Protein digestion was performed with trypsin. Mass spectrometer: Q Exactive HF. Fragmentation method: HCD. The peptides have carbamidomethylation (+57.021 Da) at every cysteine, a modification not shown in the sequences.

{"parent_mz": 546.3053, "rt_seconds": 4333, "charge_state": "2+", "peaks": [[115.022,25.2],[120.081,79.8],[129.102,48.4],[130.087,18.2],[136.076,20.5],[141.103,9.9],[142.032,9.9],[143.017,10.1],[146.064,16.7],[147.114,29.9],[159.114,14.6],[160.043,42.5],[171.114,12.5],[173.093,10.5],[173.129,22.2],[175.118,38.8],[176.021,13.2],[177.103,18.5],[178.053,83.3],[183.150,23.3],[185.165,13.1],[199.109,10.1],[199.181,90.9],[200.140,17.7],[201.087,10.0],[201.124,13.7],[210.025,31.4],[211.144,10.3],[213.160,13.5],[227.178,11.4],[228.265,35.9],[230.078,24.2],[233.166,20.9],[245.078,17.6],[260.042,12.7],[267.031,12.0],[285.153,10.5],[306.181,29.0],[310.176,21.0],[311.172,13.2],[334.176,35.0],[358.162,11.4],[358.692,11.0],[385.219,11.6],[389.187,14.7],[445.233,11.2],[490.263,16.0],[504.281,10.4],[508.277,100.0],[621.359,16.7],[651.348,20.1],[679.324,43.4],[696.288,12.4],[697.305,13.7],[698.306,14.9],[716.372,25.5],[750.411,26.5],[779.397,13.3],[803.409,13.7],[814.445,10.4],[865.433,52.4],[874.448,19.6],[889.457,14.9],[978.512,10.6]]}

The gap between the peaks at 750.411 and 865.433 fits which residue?
For a gap of 115.022, the match is aspartate (D), with residue mass 115.027.

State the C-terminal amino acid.
K (lysine).

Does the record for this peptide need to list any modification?
Modifications to report: none.

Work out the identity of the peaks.
147.114 (y1 +K), 310.176 (y2 +Y), 508.277 (y4 +PT), 621.359 (y5 +I), 750.411 (y6 +E), 865.433 (y7 +D), 978.512 (y8 +L), 227.178 (b2 +LL), 129.102 (y1-H2O), 130.087 (y1-NH3), 490.263 (y4-H2O), 199.181 (a2), 358.162 (int(LDE)), 136.076 (imm. Y)

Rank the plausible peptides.
LLDEIPTYK
Posterior probability: 0.99
Alternative assignments: none
Probably mixed in: IFKDPNVNAVIVASPAYTHK (4+), giving 385.219 (y3), 504.281 (b4), 716.372 (y6), 803.409 (y7), 814.445 (b7), 874.448 (y8)